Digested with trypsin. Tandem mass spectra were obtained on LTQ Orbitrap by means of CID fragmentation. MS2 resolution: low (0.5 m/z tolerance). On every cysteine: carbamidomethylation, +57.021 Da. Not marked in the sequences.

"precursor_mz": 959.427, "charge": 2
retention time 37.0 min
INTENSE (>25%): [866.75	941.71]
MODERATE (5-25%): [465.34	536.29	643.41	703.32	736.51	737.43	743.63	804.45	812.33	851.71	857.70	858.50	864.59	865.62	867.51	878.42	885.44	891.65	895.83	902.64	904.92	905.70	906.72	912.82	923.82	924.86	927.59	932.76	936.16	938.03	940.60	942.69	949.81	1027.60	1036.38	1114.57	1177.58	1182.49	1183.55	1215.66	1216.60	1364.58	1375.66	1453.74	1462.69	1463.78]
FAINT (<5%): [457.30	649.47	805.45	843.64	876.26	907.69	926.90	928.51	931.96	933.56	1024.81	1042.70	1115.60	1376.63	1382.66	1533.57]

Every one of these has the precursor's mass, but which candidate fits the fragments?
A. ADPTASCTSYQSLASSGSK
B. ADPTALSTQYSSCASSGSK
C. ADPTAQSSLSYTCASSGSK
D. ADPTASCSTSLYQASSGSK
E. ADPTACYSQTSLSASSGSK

Option A, ADPTASCTSYQSLASSGSK. Compare the matched b and y ions: 19 for A, 9 for B, 8 for C, 14 for D and 11 for E.

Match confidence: firm
Assigned peaks:
465.34 → y5
536.29 → y6
649.47 → y7
703.32 → b7
736.51 → y8
737.43 → y8 M+1
804.45 → b8
805.45 → b8 M+1
857.70 → y17-H2O(2+)
864.59 → y9
865.62 → y9 M+1
866.75 → y17(2+)
1027.60 → y10
1114.57 → y11
1115.60 → y11 M+1
1182.49 → b11
1183.55 → b11 M+1
1215.66 → y12
1216.60 → y12 M+1
1364.58 → b13-H2O
1375.66 → y13
1376.63 → y13 M+1
1382.66 → b13
1453.74 → b14
1462.69 → y14
1463.78 → y14 M+1